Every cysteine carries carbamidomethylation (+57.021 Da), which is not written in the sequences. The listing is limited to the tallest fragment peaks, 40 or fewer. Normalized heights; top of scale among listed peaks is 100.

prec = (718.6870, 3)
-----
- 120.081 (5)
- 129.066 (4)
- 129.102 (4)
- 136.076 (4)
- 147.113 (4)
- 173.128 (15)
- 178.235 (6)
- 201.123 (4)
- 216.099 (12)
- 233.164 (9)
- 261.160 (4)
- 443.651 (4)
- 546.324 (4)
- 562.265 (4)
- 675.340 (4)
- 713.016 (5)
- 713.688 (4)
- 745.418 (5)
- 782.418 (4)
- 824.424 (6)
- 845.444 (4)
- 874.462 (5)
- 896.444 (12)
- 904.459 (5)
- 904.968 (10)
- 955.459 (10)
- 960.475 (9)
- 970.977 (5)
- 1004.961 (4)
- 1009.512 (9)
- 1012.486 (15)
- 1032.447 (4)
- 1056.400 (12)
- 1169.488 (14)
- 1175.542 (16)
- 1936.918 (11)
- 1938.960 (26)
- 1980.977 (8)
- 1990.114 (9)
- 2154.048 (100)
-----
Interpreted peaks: y1 at 147.113, y5 at 546.324, y7 at 745.418, y8 at 896.444, y9 at 1009.512, y14^2+ at 782.418, y16^2+ at 904.459, y17 at 1938.960, b2 at 216.099, b9 at 1032.447, b17 at 1936.918, y1-H2O at 129.102, y2-NH3 at 201.123, prec-NH3^3+ at 713.016, prec at 2154.048, y16^2+ isotope at 904.968
Ranked matches:
* TNMEDDRVAILEAQLSQAK and a sodium ion in place of a proton (+21.982 Da), position not fixed by the fragments (prob. 0.90)

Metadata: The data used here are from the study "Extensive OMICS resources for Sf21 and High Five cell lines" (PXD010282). Organisms in this study: Spodoptera frugiperda and Trichoplusia ni. The enzyme used for digestion was trypsin. These are deconvoluted peaks, so an ion of higher charge, the precursor included, can appear at its 1+ m/z.